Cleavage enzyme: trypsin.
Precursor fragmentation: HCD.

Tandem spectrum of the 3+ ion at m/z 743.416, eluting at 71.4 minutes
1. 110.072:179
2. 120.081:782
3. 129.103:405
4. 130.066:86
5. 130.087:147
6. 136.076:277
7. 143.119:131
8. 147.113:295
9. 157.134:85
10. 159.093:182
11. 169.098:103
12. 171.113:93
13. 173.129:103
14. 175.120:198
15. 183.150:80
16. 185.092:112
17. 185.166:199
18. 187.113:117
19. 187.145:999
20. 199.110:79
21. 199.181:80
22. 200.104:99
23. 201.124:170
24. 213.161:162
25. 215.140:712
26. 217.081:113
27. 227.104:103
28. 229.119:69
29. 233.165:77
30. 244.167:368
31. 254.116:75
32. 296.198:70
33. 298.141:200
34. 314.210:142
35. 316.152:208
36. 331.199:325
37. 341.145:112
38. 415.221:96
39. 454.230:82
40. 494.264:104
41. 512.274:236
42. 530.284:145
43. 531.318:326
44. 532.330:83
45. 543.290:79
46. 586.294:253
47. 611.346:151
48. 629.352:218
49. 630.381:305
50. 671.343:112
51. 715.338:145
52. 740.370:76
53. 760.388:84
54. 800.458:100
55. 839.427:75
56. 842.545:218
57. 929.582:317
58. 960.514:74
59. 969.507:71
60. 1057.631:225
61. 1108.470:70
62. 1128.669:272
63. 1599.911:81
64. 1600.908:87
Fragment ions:
mz,ion
147.113,y1
244.167,y2
331.199,y3
531.318,y5
630.381,y6
842.545,y8
929.582,y9
1057.631,y10
1128.669,y11
1599.911,y16
800.458,y16++
215.140,b2
314.210,b3
530.284,b5
629.352,b6
129.103,y1-H2O
130.087,y1-NH3
296.198,b3-H2O
512.274,b5-H2O
611.346,b6-H2O
969.507,b10-H2O
187.145,a2
173.129,internal-SI-CO
185.092,internal-PS
185.166,internal-IV-CO
200.104,internal-AQ
201.124,internal-SI
213.161,internal-IV
217.081,internal-SE
229.119,internal-EV
298.141,internal-VSE-H2O
316.152,internal-VSE
415.221,internal-VSEV
1600.908,y16 M+1
Rank 1: TIVSEVPSSSIAQSVLVSISPK
Match probability: 0.99
Close rivals: nothing close
Explained intensity: 66%
Bond coverage: 13 of 21
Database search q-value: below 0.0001
Precursor neutral mass: 2227.226 Da